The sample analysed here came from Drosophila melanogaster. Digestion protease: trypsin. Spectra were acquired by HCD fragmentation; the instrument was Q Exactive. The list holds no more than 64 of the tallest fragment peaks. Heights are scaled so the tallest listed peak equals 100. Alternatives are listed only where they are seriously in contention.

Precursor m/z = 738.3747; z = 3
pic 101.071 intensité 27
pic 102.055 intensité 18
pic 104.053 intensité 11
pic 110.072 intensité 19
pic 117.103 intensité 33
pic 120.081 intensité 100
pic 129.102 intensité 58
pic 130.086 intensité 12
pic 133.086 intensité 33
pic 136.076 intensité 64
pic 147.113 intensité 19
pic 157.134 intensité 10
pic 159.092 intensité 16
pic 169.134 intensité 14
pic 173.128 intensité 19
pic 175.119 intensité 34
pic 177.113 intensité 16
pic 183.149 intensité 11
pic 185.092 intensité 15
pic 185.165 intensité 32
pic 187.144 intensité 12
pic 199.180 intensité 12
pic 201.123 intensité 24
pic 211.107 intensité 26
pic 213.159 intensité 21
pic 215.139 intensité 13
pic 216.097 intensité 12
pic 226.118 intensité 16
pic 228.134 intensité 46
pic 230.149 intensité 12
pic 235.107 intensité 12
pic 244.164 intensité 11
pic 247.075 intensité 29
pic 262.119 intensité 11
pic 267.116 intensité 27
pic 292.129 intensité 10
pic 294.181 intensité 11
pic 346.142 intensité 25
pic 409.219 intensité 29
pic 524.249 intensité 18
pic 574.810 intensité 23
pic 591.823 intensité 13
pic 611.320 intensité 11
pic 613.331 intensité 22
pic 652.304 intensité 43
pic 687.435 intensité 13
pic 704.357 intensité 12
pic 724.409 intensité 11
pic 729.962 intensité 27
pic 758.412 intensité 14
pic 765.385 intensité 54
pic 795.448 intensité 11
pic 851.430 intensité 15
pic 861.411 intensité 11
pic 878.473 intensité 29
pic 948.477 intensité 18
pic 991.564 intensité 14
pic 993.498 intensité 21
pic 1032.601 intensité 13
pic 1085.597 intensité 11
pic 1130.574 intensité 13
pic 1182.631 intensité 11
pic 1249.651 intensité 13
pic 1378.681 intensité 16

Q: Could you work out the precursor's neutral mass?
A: Take the m/z, subtract 1.00728, multiply what remains by 3, and you get 2212.102 Da.

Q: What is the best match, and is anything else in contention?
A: VQSSGFTKEEELLLQDFSR
Match confidence: 99%

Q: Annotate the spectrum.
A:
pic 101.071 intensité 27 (imm. Q)
pic 102.055 intensité 18 (imm. E)
pic 104.053 intensité 11 (?)
pic 110.072 intensité 19 (?)
pic 117.103 intensité 33 (?)
pic 120.081 intensité 100 (imm. F)
pic 129.102 intensité 58 (?)
pic 130.086 intensité 12 (?)
pic 133.086 intensité 33 (?)
pic 136.076 intensité 64 (?)
pic 147.113 intensité 19 (?)
pic 157.134 intensité 10 (?)
pic 159.092 intensité 16 (?)
pic 169.134 intensité 14 (?)
pic 173.128 intensité 19 (?)
pic 175.119 intensité 34 (y1)
pic 177.113 intensité 16 (?)
pic 183.149 intensité 11 (?)
pic 185.092 intensité 15 (?)
pic 185.165 intensité 32 (?)
pic 187.144 intensité 12 (?)
pic 199.180 intensité 12 (?)
pic 201.123 intensité 24 (?)
pic 211.107 intensité 26 (b2-NH3)
pic 213.159 intensité 21 (?)
pic 215.139 intensité 13 (?)
pic 216.097 intensité 12 (?)
pic 226.118 intensité 16 (?)
pic 228.134 intensité 46 (b2)
pic 230.149 intensité 12 (?)
pic 235.107 intensité 12 (?)
pic 244.164 intensité 11 (?)
pic 247.075 intensité 29 (?)
pic 262.119 intensité 11 (?)
pic 267.116 intensité 27 (?)
pic 292.129 intensité 10 (SGF internal)
pic 294.181 intensité 11 (?)
pic 346.142 intensité 25 (?)
pic 409.219 intensité 29 (y3)
pic 524.249 intensité 18 (y4)
pic 574.810 intensité 23 (?)
pic 591.823 intensité 13 (?)
pic 611.320 intensité 11 (?)
pic 613.331 intensité 22 (?)
pic 652.304 intensité 43 (y5)
pic 687.435 intensité 13 (?)
pic 704.357 intensité 12 (?)
pic 724.409 intensité 11 (?)
pic 729.962 intensité 27 (?)
pic 758.412 intensité 14 (?)
pic 765.385 intensité 54 (y6)
pic 795.448 intensité 11 (?)
pic 851.430 intensité 15 (?)
pic 861.411 intensité 11 (?)
pic 878.473 intensité 29 (y7)
pic 948.477 intensité 18 (?)
pic 991.564 intensité 14 (y8)
pic 993.498 intensité 21 (y17^2)
pic 1032.601 intensité 13 (?)
pic 1085.597 intensité 11 (?)
pic 1130.574 intensité 13 (?)
pic 1182.631 intensité 11 (?)
pic 1249.651 intensité 13 (y10)
pic 1378.681 intensité 16 (y11)

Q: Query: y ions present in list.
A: y1, y3, y4, y5, y6, y7, y8, y10, y11 and y17.

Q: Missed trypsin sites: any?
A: 1, located after K8.

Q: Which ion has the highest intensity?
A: The peak at m/z 120.081 belongs to imm. F, i.e. the immonium ion of phenylalanine.

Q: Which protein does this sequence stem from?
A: Translocon-associated protein subunit gamma (CK01296, Q9VL69), residues 9 to 27.